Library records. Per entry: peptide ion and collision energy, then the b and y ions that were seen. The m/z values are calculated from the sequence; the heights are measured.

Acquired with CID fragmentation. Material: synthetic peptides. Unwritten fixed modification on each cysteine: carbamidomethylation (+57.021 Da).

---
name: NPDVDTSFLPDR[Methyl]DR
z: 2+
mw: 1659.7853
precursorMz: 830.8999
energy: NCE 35
mass_to_charge: [667.839,560.791,725.352,1486.681,1120.575,1201.537,773.878,989.457,541.225,785.426,642.273,672.342,460.263,618.304,729.305,876.373,510.267,743.844,290.146,327.130,426.198,466.751,686.331,932.495,1019.527,1334.670,1235.601,1371.654]
relInt: [1.000,0.980,0.870,0.210,0.140,0.130,0.120,0.120,0.110,0.110,0.070,0.070,0.060,0.050,0.050,0.040,0.030,0.030,0.020,0.020,0.020,0.020,0.020,0.020,0.020,0.020,0.010,0.010]
assignment: ["y11²⁺","y9²⁺","y12²⁺","b13","y9","b11","y13²⁺","b9","b5","y6","b6","y5","y3","y10²⁺","b7","b8","y8²⁺","b13²⁺","y2","b3","b4","y7²⁺","b12²⁺","y7","y8","y11","y10","b12"]

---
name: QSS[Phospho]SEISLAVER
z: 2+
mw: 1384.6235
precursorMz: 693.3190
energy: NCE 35
mass_to_charge: [674.383,474.267,787.467,599.171,403.230,587.351,304.162,916.510,1003.542,629.290,1170.540,383.096,470.128,712.255,983.408,1211.519,585.774,912.371,1082.477,458.759,799.287]
relInt: [1.000,0.600,0.370,0.330,0.260,0.230,0.200,0.090,0.050,0.040,0.040,0.030,0.030,0.030,0.030,0.030,0.020,0.020,0.020,0.010,0.010]
assignment: ["y6","y4","y7","b5","y3","y5","y2","y8","y9","y11²⁺","y10","b3","b4","b6","b9","b11","y10²⁺","b8","b10","y8²⁺","b7"]

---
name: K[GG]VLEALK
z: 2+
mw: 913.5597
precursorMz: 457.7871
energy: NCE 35
mass_to_charge: [573.361,768.461,331.234,342.214,672.429,584.340,147.113,260.197,655.377,384.734]
relInt: [1.000,0.360,0.240,0.240,0.130,0.120,0.110,0.100,0.100,0.030]
assignment: ["y5","b6","y3","b2","y6","b4","y1","y2","b5","b6²⁺"]

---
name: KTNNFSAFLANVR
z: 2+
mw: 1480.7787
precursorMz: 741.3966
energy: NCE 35
mass_to_charge: [877.489,719.420,1024.557,790.457,1353.691,1252.643,572.352,1138.600,459.267,677.349,692.336,1023.526,1307.674,388.230,605.304,654.341,910.442,1094.563,626.825,763.373,512.782,604.807,395.732,439.248,344.193,458.236,569.804,1208.606,274.187,455.725,382.190,230.150,360.214,547.785]
relInt: [1.000,0.850,0.480,0.450,0.330,0.310,0.290,0.270,0.230,0.230,0.150,0.110,0.110,0.100,0.090,0.090,0.090,0.090,0.080,0.080,0.070,0.070,0.060,0.060,0.050,0.050,0.050,0.050,0.040,0.040,0.030,0.020,0.020,0.020]
assignment: ["y8","y6","y9","y7","y12","y11","y5","y10","y4","y12²⁺","b6","b9","b12","y3","b5","b12²⁺","b8","b10","y11²⁺","b7","y9²⁺","b11²⁺","y7²⁺","y8²⁺","b3","b4","y10²⁺","b11","y2","b8²⁺","b7²⁺","b2","y6²⁺","b10²⁺"]

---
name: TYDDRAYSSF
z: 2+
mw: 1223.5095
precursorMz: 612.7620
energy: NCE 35
mass_to_charge: [885.374,960.406,972.406,530.223,1059.438,253.118,340.150,722.310,265.118,503.214,651.273,845.379,574.251,380.145,495.172,562.238,730.352,480.707,486.707,423.193,365.680,443.190]
relInt: [1.000,0.730,0.560,0.410,0.340,0.320,0.240,0.200,0.170,0.150,0.100,0.100,0.070,0.060,0.060,0.060,0.050,0.040,0.040,0.030,0.020,0.010]
assignment: ["b7","y8","b8","b9²⁺","b9","y2","y3","b6","b2","y4","b5","y7","y5","b3","b4","y9²⁺","y6","y8²⁺","b8²⁺","y7²⁺","y6²⁺","b7²⁺"]

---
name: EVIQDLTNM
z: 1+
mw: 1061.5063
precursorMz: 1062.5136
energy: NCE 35
mass_to_charge: [913.463,799.420,698.372,721.319,834.403,585.288,470.261,593.260,933.471,342.202,365.149,478.233]
relInt: [1.000,0.939,0.829,0.512,0.427,0.366,0.159,0.110,0.073,0.049,0.049,0.049]
assignment: ["b8","b7","b6","y6","y7","b5","b4","y5","y8","b3","y3","y4"]